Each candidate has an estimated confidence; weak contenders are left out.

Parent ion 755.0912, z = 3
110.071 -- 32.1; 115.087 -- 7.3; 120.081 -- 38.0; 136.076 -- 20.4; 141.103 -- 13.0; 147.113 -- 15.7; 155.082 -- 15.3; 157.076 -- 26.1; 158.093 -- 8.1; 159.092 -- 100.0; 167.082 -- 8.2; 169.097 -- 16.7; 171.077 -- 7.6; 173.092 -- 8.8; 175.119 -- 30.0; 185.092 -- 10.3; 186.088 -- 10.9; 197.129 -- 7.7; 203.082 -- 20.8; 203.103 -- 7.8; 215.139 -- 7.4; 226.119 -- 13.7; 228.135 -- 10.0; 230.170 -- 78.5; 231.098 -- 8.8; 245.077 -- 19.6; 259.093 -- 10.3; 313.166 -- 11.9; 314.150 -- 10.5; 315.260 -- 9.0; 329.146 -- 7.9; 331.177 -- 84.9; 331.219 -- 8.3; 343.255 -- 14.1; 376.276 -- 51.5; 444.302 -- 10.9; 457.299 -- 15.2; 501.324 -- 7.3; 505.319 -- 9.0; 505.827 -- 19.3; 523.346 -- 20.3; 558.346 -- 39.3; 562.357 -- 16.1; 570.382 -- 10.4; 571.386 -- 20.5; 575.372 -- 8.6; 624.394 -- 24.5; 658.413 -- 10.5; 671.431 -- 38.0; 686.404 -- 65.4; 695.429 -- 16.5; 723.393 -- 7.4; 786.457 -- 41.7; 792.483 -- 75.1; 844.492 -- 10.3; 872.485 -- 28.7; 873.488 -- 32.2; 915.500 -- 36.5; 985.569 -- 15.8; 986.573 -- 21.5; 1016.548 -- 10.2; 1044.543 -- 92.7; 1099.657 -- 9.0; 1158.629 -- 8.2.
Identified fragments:
ion	m/z
y1 +K(tmt)	376.276
y2 +F	523.346
y3 +T	624.394
y4 +A	695.429
y5 +P	792.483
b1 +(tmt)-T	331.219
b2 +I	444.302
b3 +G	501.324
b4 +G	558.346
b5 +L	671.431
b6 +D	786.457
b7 +E	915.500
b8 +E	1044.543
a8	1016.548
IGG internal	228.135
immonium F	120.081
whole tag	230.170
Peptide: (tmt)-TIGGLDEEIAATAPATFK(tmt)
Probability correct: 99%
Formula: C96[13C]8H169N21[15N]2O32
Calculated monoisotopic mass: 2262.2513 Da
Error: +0.2 ppm
Explained intensity: 41%
Measured neutral mass: 2262.252 Da
Order not shown by the fragments: I9-A13

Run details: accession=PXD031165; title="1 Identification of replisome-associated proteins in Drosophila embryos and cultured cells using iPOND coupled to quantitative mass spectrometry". Species: Drosophila melanogaster. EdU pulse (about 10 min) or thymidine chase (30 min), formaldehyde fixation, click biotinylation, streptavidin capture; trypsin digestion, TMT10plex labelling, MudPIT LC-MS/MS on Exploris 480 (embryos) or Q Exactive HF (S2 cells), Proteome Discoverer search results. The sample: extract: iPOND streptavidin pull-down of EdU-labelled nascent chromatin; multiplexed conditions: EdU pulse and thymidine chase replicates. Cleaved with trypsin. Tandem mass spectra were obtained by HCD.